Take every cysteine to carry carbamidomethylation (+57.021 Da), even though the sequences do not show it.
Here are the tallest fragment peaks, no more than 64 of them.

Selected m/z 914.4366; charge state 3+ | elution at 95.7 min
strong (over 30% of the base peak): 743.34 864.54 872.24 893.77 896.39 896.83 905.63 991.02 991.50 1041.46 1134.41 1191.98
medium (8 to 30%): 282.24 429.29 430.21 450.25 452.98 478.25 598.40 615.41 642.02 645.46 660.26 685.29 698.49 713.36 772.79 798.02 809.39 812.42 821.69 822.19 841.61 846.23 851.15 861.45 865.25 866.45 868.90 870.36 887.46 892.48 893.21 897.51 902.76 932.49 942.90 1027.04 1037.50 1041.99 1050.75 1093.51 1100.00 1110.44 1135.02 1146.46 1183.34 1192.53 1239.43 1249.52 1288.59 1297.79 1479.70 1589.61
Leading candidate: GTSIDGETPM[Oxidation]TRPSSDTQPFAALAFK
Conf.: 0.90
Calculated monoisotopic mass: 2740.3014 Da | Mass error: -4.9 ppm | Bonds covered: 10 of 25 | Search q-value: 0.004 | Measured neutral mass: 2740.288 Da | Residues whose order the peaks leave open: G1-I4, G6-E7, T11-R12, P13-D16, T17-Q18, P19-A22, L23-K26
Fragment matches: y4 at 478.25 | y8 at 864.54 | y10 at 1093.51 | y14 at 1479.70 | y16++ at 868.90 | y17++ at 942.90 | y18++ at 991.02 | y19++ at 1041.46 | y21++ at 1134.41 | y22++ at 1191.98 | b7 at 660.26 | b8-H2O at 743.34

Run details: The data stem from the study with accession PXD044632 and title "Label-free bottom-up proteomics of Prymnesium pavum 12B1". The sample originates from Prymnesium parvum. Sample conditions: strain: 12B1; material: lyophilized cell pellet; extract: tryptic peptides (urea/SDS lysate). Digestion: trypsin. These are CID spectra acquired on Orbitrap Fusion. MS2 resolution: low (0.5 m/z tolerance).